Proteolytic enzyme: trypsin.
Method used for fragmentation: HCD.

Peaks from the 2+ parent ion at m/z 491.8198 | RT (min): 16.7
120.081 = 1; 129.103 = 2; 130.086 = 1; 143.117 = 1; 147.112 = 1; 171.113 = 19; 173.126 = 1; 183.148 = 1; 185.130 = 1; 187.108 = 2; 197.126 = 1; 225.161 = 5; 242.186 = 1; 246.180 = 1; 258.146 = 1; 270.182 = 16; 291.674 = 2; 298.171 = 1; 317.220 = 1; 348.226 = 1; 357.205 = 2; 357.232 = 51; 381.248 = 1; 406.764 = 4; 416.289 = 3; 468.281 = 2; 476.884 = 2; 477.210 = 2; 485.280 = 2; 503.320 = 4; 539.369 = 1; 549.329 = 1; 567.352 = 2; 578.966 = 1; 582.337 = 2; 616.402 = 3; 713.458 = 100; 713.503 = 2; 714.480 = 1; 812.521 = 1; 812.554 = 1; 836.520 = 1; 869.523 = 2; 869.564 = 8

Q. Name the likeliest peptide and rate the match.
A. IGVPLSVAVK
How sure: very high

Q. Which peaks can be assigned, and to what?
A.
| m/z | ion |
|---|---|
| 129.10 | y1-H2O |
| 130.09 | y1-NH3 |
| 143.12 | a2 |
| 147.11 | y1 |
| 171.11 | b2 |
| 187.11 | internal SV |
| 242.19 | a3 |
| 246.18 | y2 |
| 258.15 | internal SVA |
| 270.18 | b3 |
| 317.22 | y3 |
| 348.23 | y7-H2O++ |
| 357.23 | y7++ |
| 406.76 | y8++ |
| 416.29 | y4 |
| 468.28 | internal PLSVA |
| 503.32 | y5 |
| 567.35 | b6 |
| 616.40 | y6 |
| 713.46 | y7 |
| 812.52 | y8 |
| 836.52 | b9 |